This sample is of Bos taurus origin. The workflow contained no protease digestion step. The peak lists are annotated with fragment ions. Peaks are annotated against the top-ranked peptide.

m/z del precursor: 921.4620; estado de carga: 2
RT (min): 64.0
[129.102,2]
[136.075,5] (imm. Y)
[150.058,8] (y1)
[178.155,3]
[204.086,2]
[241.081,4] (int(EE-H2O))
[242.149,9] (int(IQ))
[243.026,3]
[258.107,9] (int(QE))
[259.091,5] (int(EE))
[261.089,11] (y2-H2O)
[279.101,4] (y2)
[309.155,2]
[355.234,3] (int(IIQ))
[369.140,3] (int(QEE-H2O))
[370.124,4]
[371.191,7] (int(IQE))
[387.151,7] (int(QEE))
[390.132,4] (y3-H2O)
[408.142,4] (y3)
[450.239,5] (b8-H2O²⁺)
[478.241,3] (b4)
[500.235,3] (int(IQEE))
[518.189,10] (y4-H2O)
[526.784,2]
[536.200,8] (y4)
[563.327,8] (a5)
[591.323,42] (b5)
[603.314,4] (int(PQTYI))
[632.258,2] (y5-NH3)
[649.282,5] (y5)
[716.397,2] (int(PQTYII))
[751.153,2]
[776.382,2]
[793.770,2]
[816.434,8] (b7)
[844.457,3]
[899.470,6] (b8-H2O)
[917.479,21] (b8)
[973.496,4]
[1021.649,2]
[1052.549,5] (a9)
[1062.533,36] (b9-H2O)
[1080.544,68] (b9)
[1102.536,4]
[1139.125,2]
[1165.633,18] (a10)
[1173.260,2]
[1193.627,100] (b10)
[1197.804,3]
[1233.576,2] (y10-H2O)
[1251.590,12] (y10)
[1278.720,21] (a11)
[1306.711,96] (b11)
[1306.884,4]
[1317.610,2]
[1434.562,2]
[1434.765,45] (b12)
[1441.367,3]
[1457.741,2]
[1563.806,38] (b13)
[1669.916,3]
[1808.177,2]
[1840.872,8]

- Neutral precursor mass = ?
  Computed: 1840.909 Da. Method: (m/z − 1.00728) × 2.

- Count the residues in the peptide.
  15 residues.

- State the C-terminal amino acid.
  Methionine (M)

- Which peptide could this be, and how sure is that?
  RGTYLPQTYIIQEEM, 99%

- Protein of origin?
  Integral membrane protein 2C (ITM2C, A2VDN0), residues 192 to 206.

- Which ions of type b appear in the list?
  b4, b5, b7, b8, b9, b10, b11, b12 and b13.

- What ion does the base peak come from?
  The peak at m/z 1193.627 is the ion b10, which here means the first 10 residues (RGTYLPQTYI), charge 1+.

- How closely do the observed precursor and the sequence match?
  Calculated m/z 921.4587 implies an error of +3.5 ppm.